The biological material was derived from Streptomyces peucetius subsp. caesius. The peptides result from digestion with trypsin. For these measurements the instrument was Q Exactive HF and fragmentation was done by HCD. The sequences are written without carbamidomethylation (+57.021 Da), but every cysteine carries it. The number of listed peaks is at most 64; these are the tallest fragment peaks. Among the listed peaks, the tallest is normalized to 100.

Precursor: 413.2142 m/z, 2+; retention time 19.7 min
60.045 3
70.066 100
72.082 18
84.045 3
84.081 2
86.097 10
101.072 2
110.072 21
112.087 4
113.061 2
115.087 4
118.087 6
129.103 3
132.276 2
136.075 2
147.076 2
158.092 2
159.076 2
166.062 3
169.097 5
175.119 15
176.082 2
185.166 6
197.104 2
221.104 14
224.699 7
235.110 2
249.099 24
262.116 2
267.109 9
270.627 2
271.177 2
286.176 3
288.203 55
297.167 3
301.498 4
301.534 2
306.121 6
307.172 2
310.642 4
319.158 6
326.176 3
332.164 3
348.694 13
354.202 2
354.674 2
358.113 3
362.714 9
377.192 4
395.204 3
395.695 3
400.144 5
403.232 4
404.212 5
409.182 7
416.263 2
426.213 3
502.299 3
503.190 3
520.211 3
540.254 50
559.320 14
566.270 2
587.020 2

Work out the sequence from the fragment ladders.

The precursor sits at m/z 413.2142 with charge 2+, so the neutral mass is 824.414 Da.

y series read C-terminus first; origin at water plus a proton (19.018):
y1 175.119: +156.101 = R
y2 288.203: +113.084 = L/I
y3 403.232: +115.029 = D
y4 502.299: +99.067 = V
y5 559.320: +57.021 = G
Final y -> MH+: 266.10 = a gap consistent with E + H

Combined: [266.10]GVDLR. These steps give only the mass of each gap. Any L could be I.

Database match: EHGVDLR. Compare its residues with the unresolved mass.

266.10 Da is EH, whose residues add up to 266.102.
Whole peptide: calculated 824.414 Da, measured 824.414.

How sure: almost certain
Assignments:
288.203 y2
249.099 b2-H2O
110.072 imm. H
72.082 imm. V
175.119 y1
559.320 y5
348.694 y6^2
86.097 imm. L/I
267.109 b2
409.182 internal-HGVD
306.121 b3-H2O
404.212 precursor-H2O^2
403.232 y3
112.087 imm. R-NH3
520.211 b5-H2O
502.299 y4
84.045 imm. E-H2O
158.092 y1-NH3
271.177 y2-NH3